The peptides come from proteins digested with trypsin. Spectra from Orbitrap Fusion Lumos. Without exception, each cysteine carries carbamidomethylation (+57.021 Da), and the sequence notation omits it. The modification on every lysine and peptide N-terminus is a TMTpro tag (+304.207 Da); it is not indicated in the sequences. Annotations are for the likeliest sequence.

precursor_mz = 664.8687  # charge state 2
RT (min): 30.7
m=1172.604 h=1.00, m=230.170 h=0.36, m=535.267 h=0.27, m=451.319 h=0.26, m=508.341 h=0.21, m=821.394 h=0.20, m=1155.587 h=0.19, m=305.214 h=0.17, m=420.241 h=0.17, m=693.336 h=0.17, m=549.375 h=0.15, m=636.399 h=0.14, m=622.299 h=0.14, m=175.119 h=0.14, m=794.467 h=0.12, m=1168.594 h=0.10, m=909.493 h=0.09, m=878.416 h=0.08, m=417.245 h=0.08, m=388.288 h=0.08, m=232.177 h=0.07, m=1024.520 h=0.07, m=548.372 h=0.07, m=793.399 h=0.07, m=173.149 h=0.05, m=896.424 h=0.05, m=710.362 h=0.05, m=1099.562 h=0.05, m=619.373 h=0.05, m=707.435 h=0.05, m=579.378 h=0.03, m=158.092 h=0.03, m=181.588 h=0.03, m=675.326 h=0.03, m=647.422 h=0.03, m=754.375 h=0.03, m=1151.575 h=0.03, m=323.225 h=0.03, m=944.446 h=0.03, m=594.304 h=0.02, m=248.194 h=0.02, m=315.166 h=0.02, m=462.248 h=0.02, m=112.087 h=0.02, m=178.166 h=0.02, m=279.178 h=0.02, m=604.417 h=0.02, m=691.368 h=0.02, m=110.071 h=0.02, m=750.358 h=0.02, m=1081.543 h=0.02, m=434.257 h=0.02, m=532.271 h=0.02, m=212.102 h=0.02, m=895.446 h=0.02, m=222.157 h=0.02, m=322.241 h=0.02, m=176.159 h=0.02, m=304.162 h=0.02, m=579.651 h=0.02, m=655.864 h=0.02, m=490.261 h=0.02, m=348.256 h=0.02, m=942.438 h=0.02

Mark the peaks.
451.32 is y1, 508.34 is y2, 636.40 is y3, 707.44 is y4, 794.47 is y5, 909.49 is y6, 420.24 is b1, 535.27 is b2, 622.30 is b3, 693.34 is b4, 821.39 is b5, 878.42 is b6, 619.37 is y3-NH3, 675.33 is b4-H2O, 594.30 is a3, 793.40 is a5, 655.86 is parent-H2O++, 305.21 is tag ion

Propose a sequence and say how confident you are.
1) DDSAQGK, 0.99